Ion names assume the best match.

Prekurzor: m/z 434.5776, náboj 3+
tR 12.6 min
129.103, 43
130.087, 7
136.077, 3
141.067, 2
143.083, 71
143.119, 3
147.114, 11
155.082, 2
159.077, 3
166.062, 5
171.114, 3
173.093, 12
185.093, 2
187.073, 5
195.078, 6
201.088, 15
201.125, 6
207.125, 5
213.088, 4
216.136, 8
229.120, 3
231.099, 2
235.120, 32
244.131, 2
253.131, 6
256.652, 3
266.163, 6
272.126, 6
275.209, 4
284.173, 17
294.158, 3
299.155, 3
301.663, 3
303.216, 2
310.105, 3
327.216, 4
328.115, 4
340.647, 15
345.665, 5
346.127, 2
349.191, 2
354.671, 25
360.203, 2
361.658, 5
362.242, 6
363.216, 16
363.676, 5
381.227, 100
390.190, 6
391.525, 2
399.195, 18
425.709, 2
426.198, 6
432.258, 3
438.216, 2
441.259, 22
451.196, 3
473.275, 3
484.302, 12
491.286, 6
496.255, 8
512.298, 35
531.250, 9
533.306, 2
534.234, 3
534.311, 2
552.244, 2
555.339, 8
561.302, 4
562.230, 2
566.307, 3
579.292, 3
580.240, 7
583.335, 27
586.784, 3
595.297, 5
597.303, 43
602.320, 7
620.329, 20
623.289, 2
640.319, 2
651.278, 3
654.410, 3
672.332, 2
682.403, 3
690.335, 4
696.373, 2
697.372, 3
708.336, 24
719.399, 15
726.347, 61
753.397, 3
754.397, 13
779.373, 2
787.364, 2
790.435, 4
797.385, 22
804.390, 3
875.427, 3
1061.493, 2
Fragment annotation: y1+ (147.11) | y2+ (275.21) | y3+ (362.24) | y4+ (491.29) | y5+ (620.33) | y6+ (719.40) | y6++ (360.20) | y7+ (790.44) | b3+ (327.22) | b4+ (441.26) | b5+ (512.30) | b5++ (256.65) | b6+ (583.34) | b7+ (682.40) | y1-H2O+ (129.10) | y1-NH3+ (130.09) | y4-H2O+ (473.28) | y5-H2O+ (602.32) | y5-H2O++ (301.66) | b6-NH3+ (566.31) | a5+ (484.30) | a6+ (555.34) | a7+ (654.41)
Suggested sequence: RVANAAVEESKK (very high, 99%)
Molecular formula: C54H96N18O19
Error: +0.8 ppm
Matched intensity: 26%
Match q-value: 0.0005
Neutral mass: 1300.711 Da

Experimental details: Derived from Trichoplusia ni. The sample: strain: High Five cells; material: purified recombinant human UBR4/KCMF1/CALM1 complex with copurified insect proteins; extract: HisTrap affinity and size-exclusion purification. Digested with trypsin. Spectra from Orbitrap Exploris 480, fragmentation method HCD.